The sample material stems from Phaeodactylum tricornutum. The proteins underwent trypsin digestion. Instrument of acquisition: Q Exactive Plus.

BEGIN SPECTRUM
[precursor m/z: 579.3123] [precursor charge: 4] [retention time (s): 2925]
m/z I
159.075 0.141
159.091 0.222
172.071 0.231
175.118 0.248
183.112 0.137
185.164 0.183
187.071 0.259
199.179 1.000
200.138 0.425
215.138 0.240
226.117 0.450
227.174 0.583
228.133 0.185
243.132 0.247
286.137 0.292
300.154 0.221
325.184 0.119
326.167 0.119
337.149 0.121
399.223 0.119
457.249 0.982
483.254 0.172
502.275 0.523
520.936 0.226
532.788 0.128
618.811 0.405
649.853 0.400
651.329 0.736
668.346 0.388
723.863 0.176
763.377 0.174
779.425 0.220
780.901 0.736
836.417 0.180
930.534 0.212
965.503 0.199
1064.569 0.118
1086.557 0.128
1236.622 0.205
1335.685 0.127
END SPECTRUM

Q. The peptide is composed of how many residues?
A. It contains 20 residues.

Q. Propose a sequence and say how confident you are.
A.
- LLVGEIEPQVGDVWKH[+57.0215]PNAR, 0.90

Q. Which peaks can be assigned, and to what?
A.
m/z 159.075: internal-GE-CO
m/z 159.091: immonium W
m/z 175.118: y1
m/z 187.071: internal-GE
m/z 199.179: a2
m/z 200.138: internal-QV-CO
m/z 215.138: internal-EI-CO
m/z 226.117: internal-PQ
m/z 227.174: b2
m/z 228.133: internal-QV
m/z 243.132: internal-EI
m/z 286.137: internal-VGE
m/z 300.154: internal-GEI
m/z 325.184: internal-PQV
m/z 326.167: y5++
m/z 399.223: internal-LVGE
m/z 457.249: y4
m/z 483.254: y7++
m/z 520.936: y13+++
m/z 532.788: y8++
m/z 618.811: y10++
m/z 651.329: y5
m/z 668.346: y11++
m/z 723.863: y12-NH3++
m/z 779.425: y6
m/z 780.901: y13++
m/z 836.417: y14-H2O++
m/z 965.503: y7
m/z 1064.569: y8
m/z 1236.622: y10
m/z 1335.685: y11

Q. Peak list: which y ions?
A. y1, y4, y5, y6, y7, y8, y10, y11 and y13.